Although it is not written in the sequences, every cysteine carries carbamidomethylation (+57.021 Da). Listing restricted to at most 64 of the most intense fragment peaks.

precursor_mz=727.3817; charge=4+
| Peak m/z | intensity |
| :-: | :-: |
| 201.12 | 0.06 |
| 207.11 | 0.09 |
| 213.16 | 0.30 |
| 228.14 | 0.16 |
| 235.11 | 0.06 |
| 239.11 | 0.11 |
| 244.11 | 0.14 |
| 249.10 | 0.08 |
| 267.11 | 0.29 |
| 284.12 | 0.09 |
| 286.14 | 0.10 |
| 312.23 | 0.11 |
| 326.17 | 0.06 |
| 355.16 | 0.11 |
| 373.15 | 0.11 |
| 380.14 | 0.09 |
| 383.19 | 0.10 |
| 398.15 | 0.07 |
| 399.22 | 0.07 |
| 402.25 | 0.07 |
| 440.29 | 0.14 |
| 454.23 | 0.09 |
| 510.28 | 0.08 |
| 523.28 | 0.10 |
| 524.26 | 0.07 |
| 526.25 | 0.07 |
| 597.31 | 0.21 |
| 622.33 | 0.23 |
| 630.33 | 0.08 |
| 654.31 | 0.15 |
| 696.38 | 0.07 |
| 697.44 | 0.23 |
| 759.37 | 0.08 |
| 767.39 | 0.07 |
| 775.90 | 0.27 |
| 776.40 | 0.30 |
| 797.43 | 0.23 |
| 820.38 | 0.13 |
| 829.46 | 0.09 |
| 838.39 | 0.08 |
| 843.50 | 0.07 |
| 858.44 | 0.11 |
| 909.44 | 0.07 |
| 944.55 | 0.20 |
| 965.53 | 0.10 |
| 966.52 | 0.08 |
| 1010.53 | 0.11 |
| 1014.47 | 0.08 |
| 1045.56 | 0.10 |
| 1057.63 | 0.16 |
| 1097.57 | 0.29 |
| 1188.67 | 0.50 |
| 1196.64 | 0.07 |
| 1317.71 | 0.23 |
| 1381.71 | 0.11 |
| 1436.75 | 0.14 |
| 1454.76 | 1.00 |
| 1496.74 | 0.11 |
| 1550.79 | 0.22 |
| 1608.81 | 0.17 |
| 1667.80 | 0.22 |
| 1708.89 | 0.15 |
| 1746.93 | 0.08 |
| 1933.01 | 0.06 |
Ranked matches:
  SFAQELTVVGGAPVPADAVSNVTVSPTHR - highly likely
Modifications: none
Formula: C127H204N36O42
Error: +1.5 ppm
Protein match: Enhanced intracellular survival protein (eis2, A0ABY3Z106)
Organism: Streptomyces rimosus
Precursor neutral mass: 2905.498 Da
Order not shown by the fragments: S1-F2, A3-A12, P13-V14, P15-A18, N21-V22, T27-R29
Annotated peaks:
y3²⁺: 207.11
y4: 510.28
y5: 597.31
y6: 696.38
y7: 797.43
y7²⁺: 399.22
y9: 1010.53
y10: 1097.57
y11: 1196.64
y15: 1550.79
y15²⁺: 775.90
y17: 1746.93
b2: 235.11
y15-NH3²⁺: 767.39
b7-H2O: 759.37
b8-H2O: 858.44
b15-NH3: 1436.75
internal PAD: 284.12
internal DAV: 286.14
internal PADA: 355.16
internal VPAD: 383.19
internal PADAV: 454.23
y15²⁺ isotope: 776.40

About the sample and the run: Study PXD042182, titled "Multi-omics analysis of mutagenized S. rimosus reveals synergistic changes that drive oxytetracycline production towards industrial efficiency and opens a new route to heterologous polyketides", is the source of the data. Sample from Streptomyces rimosus subsp. rimosus. Sample details: material: cells. The proteins had been digested by trypsin. The instrument was Q Exactive HF. Fragments with a clear isotope pattern were recalculated as singly charged ions.